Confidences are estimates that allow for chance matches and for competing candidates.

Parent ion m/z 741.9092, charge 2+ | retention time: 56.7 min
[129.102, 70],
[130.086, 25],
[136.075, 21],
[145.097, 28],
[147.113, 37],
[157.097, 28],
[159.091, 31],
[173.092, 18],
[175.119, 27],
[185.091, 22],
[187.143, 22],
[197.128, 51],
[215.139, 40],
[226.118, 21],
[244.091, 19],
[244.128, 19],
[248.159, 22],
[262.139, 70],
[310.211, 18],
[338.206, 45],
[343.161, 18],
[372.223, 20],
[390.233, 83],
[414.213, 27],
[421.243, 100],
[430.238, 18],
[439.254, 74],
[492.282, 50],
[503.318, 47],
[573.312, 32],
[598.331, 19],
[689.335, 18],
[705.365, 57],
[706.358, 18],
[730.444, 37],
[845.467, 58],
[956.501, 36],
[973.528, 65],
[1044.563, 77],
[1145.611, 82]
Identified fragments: y_1-H2O (129.102) | y_1-NH3 (130.086) | internal TA-CO (145.097) | y_1 (147.113) | internal TA (173.092) | internal IT-CO (187.143) | a_2 (197.128) | internal IT (215.139) | internal QD (244.091) | y_2-H2O (244.128) | y_2 (262.139) | a_3 (310.211) | b_3 (338.206) | internal DNI (343.161) | y_3-H2O (372.223) | y_3 (390.233) | b_4-H2O (421.243) | b_4 (439.254) | b_5-H2O (492.282) | y_4 (503.318) | y_10²⁺ (573.312) | y_6 (730.444) | y_7 (845.467) | y_8-NH3 (956.501) | y_8 (973.528) | y_9 (1044.563) | y_10 (1145.611)
Best candidate: (-17.03)-QIITAQDNIIKDK
Probability correct: 0.99
Modified residues: cyclisation to pyroglutamate on the N-terminus
Monoisotopic mass: 1481.8090 Da
Cleavages seen: 9 of 12
Species: Mus musculus
Order not shown by the fragments: Q1-I3, N8-I9

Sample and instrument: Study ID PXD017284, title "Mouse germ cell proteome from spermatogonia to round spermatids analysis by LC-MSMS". Sample from Mus musculus. Sample conditions: material: male germ cells; fraction: fraction 2. Protease for the digest: trypsin. The peptide ions were fragmented by HCD; the mass spectrometer was Q Exactive HF.